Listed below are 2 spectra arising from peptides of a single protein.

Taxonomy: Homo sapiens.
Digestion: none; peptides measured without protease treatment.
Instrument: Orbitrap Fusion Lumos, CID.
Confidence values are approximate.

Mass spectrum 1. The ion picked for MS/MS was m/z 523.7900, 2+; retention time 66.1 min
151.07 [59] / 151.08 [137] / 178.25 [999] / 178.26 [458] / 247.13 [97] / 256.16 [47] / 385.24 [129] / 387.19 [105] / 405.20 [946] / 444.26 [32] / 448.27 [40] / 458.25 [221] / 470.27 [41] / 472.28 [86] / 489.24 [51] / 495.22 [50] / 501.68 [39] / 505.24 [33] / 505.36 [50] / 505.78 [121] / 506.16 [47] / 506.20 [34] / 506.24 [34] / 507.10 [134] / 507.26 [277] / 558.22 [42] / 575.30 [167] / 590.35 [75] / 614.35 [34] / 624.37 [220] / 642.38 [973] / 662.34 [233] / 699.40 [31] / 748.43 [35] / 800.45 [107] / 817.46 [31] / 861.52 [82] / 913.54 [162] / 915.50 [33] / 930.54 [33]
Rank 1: LGTLSGIGTLD 0.99
Fragment assignments: b7 (642.38) | y4 (405.20) | y7 (662.34) | b7-H2O (624.37) | y6 (575.30) | b10 (913.54) | b4 (385.24) | b9 (800.45) | y4-H2O (387.19) | y2 (247.13) | b5 (472.28) | b8 (699.40)

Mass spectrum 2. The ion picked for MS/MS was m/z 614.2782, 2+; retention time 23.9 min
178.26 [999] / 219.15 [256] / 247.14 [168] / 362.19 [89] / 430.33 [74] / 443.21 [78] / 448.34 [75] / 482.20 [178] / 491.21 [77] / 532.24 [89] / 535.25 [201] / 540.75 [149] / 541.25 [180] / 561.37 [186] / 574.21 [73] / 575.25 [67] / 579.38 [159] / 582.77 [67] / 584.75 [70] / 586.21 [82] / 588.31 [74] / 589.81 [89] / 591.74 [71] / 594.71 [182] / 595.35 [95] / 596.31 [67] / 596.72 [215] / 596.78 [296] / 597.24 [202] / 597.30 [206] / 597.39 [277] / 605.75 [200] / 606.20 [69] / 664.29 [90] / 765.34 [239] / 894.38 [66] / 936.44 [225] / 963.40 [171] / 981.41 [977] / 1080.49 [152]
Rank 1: FVSETESRGSE 0.99
Fragment assignments: y9 (981.41) | a2 (219.15) | y7 (765.34) | b8 (936.44) | y5 (535.25) | b10++ M+1 (541.25) | y9-H2O++ (482.20) | y9-H2O (963.40) | b2 (247.14) | b10 (1080.49) | b10++ (540.75) | y6 (664.29) | b10-NH3++ (532.24) | y9++ (491.21) | y8 (894.38)

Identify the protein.
Fibrinogen alpha chain (FGA, P02671).

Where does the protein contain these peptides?
LGTLSGIGTLD (497-507), FVSETESRGSE (540-550).

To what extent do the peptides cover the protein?
Out of 866 residues, 22; that is 3%.